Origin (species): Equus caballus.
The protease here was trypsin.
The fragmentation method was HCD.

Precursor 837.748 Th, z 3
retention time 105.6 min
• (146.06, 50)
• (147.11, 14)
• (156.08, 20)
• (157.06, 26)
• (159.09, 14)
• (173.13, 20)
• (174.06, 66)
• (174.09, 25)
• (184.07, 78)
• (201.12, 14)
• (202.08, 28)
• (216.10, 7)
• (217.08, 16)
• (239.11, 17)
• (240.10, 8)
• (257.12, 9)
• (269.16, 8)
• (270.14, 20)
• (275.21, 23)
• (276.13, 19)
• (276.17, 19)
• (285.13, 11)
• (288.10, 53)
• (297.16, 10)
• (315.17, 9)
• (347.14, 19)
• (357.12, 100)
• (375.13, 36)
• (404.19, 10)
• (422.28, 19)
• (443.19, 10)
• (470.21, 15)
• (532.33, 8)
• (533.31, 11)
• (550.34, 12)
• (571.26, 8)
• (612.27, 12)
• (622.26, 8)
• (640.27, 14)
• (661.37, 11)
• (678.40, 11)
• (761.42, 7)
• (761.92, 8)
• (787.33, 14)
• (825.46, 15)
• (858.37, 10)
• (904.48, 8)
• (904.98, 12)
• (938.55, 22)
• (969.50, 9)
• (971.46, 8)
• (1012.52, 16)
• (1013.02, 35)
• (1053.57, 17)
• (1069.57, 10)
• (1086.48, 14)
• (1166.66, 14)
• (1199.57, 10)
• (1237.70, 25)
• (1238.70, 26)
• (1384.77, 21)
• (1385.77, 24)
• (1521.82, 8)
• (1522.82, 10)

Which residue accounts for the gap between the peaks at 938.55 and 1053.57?
Difference 115.02, in line with aspartate (D) (residue mass 115.03).

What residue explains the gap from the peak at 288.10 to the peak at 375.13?
The observed gap, 87.03, agrees with the residue mass of serine (S), 87.03.

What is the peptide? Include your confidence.
(+42.01)-MNSLSEANTHFALDLFQQFKK (99%)

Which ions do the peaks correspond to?
| m/z | ion |
|---|---|
| 146.06 | a1 |
| 147.11 | y1 |
| 173.13 | int. SL-28 |
| 174.06 | b1 |
| 174.09 | int. NS-28 |
| 184.07 | int. NS-18 |
| 201.12 | int. SL |
| 202.08 | int. NS |
| 216.10 | int. NT |
| 217.08 | int. SE |
| 239.11 | int. TH |
| 257.12 | int. QQ |
| 275.21 | y2 |
| 276.13 | int. FQ |
| 276.17 | int. FK |
| 285.13 | int. HF |
| 288.10 | b2 |
| 297.16 | int. NSL-18 |
| 315.17 | int. NSL |
| 347.14 | a3 |
| 357.12 | b3-18 |
| 375.13 | b3 |
| 422.28 | y3 |
| 470.21 | b4-18 |
| 532.33 | y4-18 |
| 533.31 | y4-17 |
| 550.34 | y4 |
| 661.37 | y5-17 |
| 678.40 | y5 |
| 761.42 | y12^2+ |
| 825.46 | y6 |
| 904.48 | y15^2+ |
| 904.98 | y15^2+ iso1 |
| 938.55 | y7 |
| 1012.52 | y17^2+ |
| 1013.02 | y17^2+ iso1 |
| 1053.57 | y8 |
| 1166.66 | y9 |
| 1237.70 | y10 |
| 1238.70 | y10 iso1 |
| 1384.77 | y11 |
| 1385.77 | y11 iso1 |
| 1521.82 | y12 |
| 1522.82 | y12 iso1 |